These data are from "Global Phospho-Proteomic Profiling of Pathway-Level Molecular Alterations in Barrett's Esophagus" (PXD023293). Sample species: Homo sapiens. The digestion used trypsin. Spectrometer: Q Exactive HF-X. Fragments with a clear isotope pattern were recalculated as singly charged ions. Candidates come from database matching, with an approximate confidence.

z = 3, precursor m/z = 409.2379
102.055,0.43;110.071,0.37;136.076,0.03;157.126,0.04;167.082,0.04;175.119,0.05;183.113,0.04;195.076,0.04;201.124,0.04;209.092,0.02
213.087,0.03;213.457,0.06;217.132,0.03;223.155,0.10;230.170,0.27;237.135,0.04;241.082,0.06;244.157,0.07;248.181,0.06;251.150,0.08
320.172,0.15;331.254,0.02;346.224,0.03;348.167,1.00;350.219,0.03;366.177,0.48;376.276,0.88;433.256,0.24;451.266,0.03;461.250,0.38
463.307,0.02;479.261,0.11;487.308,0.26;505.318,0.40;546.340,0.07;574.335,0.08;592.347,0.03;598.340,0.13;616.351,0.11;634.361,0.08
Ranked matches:
- EVHILEEK[+229.1629]	confident, 99%
PTMs: a TMT 6/10/11-plex tag on K8
Monoisotopic mass: 1224.6917 Da
Precursor error: +0.1 ppm
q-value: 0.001
Source protein: Golgin subfamily A member 4 (GOLGA4, Q13439)
Organism: Homo sapiens
Neutral mass: 1224.692 Da
Order not fixed by the main ion series: E1-H3
What each peak is: b3-H2O = 348.167 | y1 = 376.276 | b3 = 366.177 | a1 = 102.055 | y2 = 505.318 | b4-H2O = 461.250 | H immonium = 110.071 | intact tag = 230.170 | y2-H2O = 487.308 | y3-H2O = 616.351 | b4 = 479.261 | int(HI-CO) = 223.155 | y3 = 634.361 | b5-H2O = 574.335 | int(HI) = 251.150 | y2-H2O++ = 244.157 | int(VH) = 237.135 | a2 = 201.124 | a4 = 451.266 | b5 = 592.347 | int(VHI) = 350.219